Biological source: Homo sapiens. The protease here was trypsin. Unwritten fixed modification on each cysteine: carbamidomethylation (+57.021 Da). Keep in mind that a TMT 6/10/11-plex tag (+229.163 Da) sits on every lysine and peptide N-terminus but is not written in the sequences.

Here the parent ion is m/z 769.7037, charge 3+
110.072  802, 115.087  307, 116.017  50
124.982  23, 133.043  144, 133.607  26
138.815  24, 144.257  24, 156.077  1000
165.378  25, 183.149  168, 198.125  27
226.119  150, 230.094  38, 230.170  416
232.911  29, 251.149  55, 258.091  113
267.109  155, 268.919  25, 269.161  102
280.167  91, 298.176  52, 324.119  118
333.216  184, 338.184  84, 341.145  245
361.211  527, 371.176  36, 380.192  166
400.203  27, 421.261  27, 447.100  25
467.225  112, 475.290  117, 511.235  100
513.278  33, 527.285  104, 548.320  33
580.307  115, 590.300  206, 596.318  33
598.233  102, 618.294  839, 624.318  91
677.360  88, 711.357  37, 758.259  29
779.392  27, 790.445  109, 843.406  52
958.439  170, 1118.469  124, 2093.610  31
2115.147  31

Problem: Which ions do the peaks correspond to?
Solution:
- 156.077: y1
- 269.161: y2
- 400.203: y3
- 779.392: y6
- 361.211: b1
- 618.294: b3
- 843.406: b5
- 958.439: b6
- 1118.469: b7
- 251.149: y2-H2O
- 624.318: y5-H2O
- 333.216: a1
- 590.300: a3
- 198.125: int(PQ-CO)
- 226.119: int(PQ)
- 230.094: int(PC-CO)
- 258.091: int(PC)
- 267.109: int(HE)
- 280.167: int(PIS-H2O)
- 298.176: int(PIS)
- 338.184: int(SLH)
- 341.145: int(PQD)
- 371.176: int(CPI)
- 380.192: int(LHE)
- 467.225: int(SLHE)
- 511.235: int(HELM)
- 548.320: int(PISLH)
- 598.233: int(PCPQD)
- 677.360: int(PISLHE)
- 758.259: int(PCPQDC)
- 110.072: Imm-H
- 133.043: Imm-C(cam)
- 230.170: cleaved tag

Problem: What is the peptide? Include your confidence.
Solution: MPCPQDCPISLHELMIH (prob. 99%)

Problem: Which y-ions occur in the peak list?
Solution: y1, y2, y3 and y6.